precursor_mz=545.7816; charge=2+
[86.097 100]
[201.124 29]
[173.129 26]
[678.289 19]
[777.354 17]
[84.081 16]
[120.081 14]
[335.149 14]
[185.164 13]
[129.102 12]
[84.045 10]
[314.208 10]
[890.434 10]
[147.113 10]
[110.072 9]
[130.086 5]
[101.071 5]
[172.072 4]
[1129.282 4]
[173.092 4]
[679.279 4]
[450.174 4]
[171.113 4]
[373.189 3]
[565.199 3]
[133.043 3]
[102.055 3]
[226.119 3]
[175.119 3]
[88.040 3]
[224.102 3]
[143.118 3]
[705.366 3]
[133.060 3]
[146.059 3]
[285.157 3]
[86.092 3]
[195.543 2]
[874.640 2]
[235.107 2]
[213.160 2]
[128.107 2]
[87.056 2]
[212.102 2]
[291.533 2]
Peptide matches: {"SLIVIDDC(+57.02)R": "very strong"}
Modified residues: carbamidomethylation on C8
Theoretical neutral mass: 1089.5488 Da
Bond coverage: 7 of 8
Protein match: Lymphocyte antigen 75 (LY75, A0A674HB33)
Neutral mass: 1089.549 Da
Order taken from the database: S1-L2
Peaks accounted for: 175.12 y1 | 335.15 y2 | 450.17 y3 | 565.20 y4 | 678.29 y5 | 777.35 y6 | 890.43 y7 | 201.12 b2 | 314.21 b3 | 173.13 a2 | 185.16 internal IV-CO | 213.16 internal IV | 86.10 immonium L/I | 88.04 immonium D | 133.04 immonium C(cam)

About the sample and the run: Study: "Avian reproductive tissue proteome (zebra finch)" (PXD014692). The sample under study is from Taeniopygia guttata. Conditions of this sample: run type: fraction series; extract: RIPA buffer protein extract, SDS-PAGE in-gel tryptic digest. Cleaved with trypsin. Mass spectrometer Q Exactive, fragmentation HCD.